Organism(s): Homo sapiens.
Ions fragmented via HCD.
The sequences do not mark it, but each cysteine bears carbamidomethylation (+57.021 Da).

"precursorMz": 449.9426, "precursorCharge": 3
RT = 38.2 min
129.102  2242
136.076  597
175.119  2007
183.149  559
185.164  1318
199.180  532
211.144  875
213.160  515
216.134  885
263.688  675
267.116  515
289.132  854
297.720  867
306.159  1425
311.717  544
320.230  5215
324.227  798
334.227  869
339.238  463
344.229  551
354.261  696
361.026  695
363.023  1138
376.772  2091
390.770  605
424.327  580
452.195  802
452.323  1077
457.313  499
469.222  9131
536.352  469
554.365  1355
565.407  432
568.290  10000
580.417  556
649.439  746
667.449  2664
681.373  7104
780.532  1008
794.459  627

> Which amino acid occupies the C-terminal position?
Arginine, i.e. R.

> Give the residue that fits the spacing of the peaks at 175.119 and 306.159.
The gap is 131.040, which matches methionine (M), residue mass 131.040.

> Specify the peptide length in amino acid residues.
It has 11 residues.

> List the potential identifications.
SKKPLILVYMR
Estimated confidence: confident
Close rivals: none in contention

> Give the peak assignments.
175.119 = y1+ | 306.159 = y2+ | 469.222 = y3+ | 568.290 = y4+ | 681.373 = y5+ | 794.459 = y6+ | 216.134 = b2+ | 344.229 = b3+ | 554.365 = b5+ | 667.449 = b6+ | 334.227 = b6++ | 780.532 = b7+ | 390.770 = b7++ | 289.132 = y2-NH3+ | 452.195 = y3-NH3+ | 536.352 = b5-H2O+ | 649.439 = b6-H2O+ | 183.149 = internal-PL-CO | 185.164 = internal-LV-CO | 211.144 = internal-PL | 213.160 = internal-LV | 324.227 = internal-PLI | 339.238 = internal-KPL | 452.323 = internal-KPLI | 136.076 = immonium Y

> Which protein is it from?
Deubiquitinase OTUD6B (OTUD6B, Q8N6M0), residues 259 to 269.